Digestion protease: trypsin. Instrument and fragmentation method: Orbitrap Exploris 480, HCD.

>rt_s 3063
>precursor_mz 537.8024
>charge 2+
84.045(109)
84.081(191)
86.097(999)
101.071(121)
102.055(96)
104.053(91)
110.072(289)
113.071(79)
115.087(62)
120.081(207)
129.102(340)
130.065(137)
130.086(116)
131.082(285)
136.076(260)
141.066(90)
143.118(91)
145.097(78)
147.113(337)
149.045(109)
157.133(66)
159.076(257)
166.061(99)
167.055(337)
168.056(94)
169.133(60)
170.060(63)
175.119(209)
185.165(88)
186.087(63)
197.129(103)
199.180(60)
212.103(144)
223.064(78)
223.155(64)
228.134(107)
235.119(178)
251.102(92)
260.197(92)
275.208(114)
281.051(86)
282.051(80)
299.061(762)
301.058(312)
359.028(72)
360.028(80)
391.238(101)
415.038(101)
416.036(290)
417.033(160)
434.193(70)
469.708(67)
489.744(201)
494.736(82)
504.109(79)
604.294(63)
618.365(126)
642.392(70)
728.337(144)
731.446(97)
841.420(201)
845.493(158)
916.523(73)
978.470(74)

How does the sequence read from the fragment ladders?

The uncharged mass of the precursor at m/z 537.8024 (2+) is 1073.590 Da.

Starting from water plus a proton (19.018), the y series reads from the C-terminus:
y1 147.113: +128.095 = K
y2 260.197: +113.084 = L/I
y3 391.238: +131.041 = M
y5 618.365: +227.127 = maybe A + R, or L/I + N, or Q + V; order not shown
y6 731.446: +113.081 = L/I
y7 845.493: +114.047 = N
y8 916.523: +71.030 = A
The whole peptide (MH+) lies 158.07 above the last y ion, matching maybe A + S, or G + T; order not shown

These singly charged ions give only part of the sequence: [158.07]ANL[227.127]MLK. Each L may be isoleucine.

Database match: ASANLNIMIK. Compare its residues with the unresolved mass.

- AS: calculated 158.069, observed 158.07
- NI: calculated 227.127, observed 227.127
The peptide's calculated mass is 1073.590 Da.

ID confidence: confident
Peak labels: imm. K-NH3 at 84.081; imm. L/I at 86.097; imm. M at 104.053; y1-H2O at 129.102; y1-NH3 at 130.086; a2 at 131.082; b2-H2O at 141.066; y1 at 147.113; b2 at 159.076; b3-H2O at 212.103; y2 at 260.197; y3 at 391.238; y5 at 618.365; y6 at 731.446; y7 at 845.493; y8 at 916.523